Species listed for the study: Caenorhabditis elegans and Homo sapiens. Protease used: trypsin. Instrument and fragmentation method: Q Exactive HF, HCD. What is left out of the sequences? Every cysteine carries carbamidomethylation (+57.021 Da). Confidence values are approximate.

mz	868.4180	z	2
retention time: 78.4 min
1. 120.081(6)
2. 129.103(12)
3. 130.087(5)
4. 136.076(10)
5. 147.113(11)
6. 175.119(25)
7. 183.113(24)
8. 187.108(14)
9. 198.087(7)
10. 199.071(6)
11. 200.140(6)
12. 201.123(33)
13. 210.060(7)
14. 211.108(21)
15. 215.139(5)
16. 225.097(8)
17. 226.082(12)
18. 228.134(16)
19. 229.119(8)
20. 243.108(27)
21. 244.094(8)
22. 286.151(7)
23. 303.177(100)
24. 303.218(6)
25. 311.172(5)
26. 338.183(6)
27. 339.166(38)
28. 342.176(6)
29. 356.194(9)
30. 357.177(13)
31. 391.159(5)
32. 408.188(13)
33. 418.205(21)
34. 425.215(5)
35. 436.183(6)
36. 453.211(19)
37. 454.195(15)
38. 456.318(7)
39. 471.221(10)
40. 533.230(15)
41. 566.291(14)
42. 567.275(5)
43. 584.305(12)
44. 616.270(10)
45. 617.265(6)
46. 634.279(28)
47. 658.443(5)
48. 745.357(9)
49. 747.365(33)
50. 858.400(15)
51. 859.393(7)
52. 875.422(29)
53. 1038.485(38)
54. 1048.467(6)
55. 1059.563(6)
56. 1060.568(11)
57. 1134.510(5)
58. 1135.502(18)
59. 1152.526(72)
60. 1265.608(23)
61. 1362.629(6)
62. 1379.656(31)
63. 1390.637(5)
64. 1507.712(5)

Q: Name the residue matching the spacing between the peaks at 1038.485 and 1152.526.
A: The step is 114.041; asparagine (N) has residue mass 114.043 and matches it.

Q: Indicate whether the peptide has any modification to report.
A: No, none.

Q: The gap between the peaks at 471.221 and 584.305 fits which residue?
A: The match is leucine or isoleucine (L/I): gap 113.084, residue mass 113.084.

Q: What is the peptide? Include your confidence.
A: EVQNLNYQLTDDQR (prob. 99%)

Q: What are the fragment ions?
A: [(175.12, "y1 +R"), (303.18, "y2 +Q"), (418.21, "y3 +D"), (533.23, "y4 +D"), (634.28, "y5 +T"), (747.37, "y6 +L"), (875.42, "y7 +Q"), (1038.49, "y8 +Y"), (1152.53, "y9 +N"), (1265.61, "y10 +L"), (1379.66, "y11 +N"), (1507.71, "y12 +Q"), (229.12, "b2 +EV"), (357.18, "b3 +Q"), (471.22, "b4 +N"), (584.31, "b5 +L"), (286.15, "y2-NH3"), (616.27, "y5-H2O"), (858.40, "y7-NH3"), (1134.51, "y9-H2O"), (1135.50, "y9-NH3"), (1362.63, "y11-NH3"), (745.36, "y12-H2O++"), (211.11, "b2-H2O"), (339.17, "b3-H2O"), (453.21, "b4-H2O"), (454.20, "b4-NH3"), (566.29, "b5-H2O"), (567.28, "b5-NH3"), (201.12, "a2"), (200.14, "internal VQ-CO"), (215.14, "internal LT"), (228.13, "internal VQ"), (243.11, "internal QN"), (244.09, "internal DQ"), (342.18, "internal VQN"), (356.19, "internal QNL"), (136.08, "Imm-Y")]

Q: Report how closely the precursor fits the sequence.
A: The calculated m/z comes out at 868.4159, for an error of +2.4 ppm.

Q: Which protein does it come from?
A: Intermediate filament protein ifb-1 (ifb-1, Q19289, Caenorhabditis elegans), residues 365 to 378.

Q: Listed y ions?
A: y1, y2, y3, y4, y5, y6, y7, y8, y9, y10, y11 and y12.

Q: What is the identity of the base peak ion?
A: For m/z 303.177, the assignment is y2: the last 2 residues (QR), charge 1+.